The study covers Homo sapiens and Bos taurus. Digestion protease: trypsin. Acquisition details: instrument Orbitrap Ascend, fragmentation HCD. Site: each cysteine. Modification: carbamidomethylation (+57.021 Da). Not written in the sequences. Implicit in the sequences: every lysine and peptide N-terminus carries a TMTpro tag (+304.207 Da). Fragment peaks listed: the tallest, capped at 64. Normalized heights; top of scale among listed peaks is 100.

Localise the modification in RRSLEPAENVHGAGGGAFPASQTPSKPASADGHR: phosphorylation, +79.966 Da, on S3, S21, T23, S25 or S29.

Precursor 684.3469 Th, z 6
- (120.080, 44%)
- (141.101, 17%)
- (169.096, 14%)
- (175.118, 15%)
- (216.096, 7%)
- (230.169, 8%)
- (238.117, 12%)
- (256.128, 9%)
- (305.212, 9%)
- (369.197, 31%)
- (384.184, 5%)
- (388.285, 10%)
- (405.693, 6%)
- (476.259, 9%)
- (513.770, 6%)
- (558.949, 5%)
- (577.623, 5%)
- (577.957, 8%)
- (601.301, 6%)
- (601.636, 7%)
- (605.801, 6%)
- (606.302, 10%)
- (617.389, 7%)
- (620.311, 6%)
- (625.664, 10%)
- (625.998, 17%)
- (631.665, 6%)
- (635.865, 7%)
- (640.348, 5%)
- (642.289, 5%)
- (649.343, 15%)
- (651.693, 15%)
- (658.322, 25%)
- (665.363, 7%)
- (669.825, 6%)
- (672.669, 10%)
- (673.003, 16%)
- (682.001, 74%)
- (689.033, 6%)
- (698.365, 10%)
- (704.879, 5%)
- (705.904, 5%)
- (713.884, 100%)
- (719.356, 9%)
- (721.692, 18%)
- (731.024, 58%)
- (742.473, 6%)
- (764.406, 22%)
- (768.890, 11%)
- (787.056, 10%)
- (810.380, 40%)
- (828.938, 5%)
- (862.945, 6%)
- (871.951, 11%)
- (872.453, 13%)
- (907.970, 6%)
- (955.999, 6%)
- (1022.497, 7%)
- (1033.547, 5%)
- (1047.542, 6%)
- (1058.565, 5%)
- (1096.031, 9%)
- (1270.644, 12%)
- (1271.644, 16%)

b16 3+ at 658.322, b17 3+ at 682.001 and b18 3+ at 731.024 will fit S3 but will not fit S21. ion(s): b16 3+ at 658.322, b17 3+ at 682.001 and b18 3+ at 731.024 | fits: S3 | does not fit: T23. The ions b17 3+ at 682.001, y11 2+ at 713.884 and b18 3+ at 731.024 fit S3 and not S25. Result: site S3, RRS(+79.97)LEPAENVHGAGGGAFPASQTPSKPASADGHR.

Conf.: very strong
Marked peaks:
  175.118 y1
  369.197 y3
  642.289 y6
  810.380 y8
  405.693 y8 2+
  665.363 y10 2+
  713.884 y11 2+
  476.259 y11 3+
  764.406 y12 2+
  871.951 y14 2+
  955.999 y16 2+
  513.770 b5 2+
  719.356 b9 2+
  768.890 b10 2+
  577.623 b12 3+
  601.301 b13 3+
  620.311 b14 3+
  658.322 b16 3+
  1022.497 b17 2+
  682.001 b17 3+
  1096.031 b18 2+
  731.024 b18 3+
  787.056 b20 3+
  704.879 y11-H2O 2+
  862.945 y14-H2O 2+
  141.101 internal-PA-CO
  169.096 internal-PA
  216.096 internal-SQ
  238.117 internal-PAS-H2O
  256.128 internal-PAS
  384.184 internal-PASQ
  617.389 internal-PSK
  120.080 imm F
  305.212 whole tag
  577.957 b12 3+ isotope
  601.636 b13 3+ isotope
  872.453 y14 2+ isotope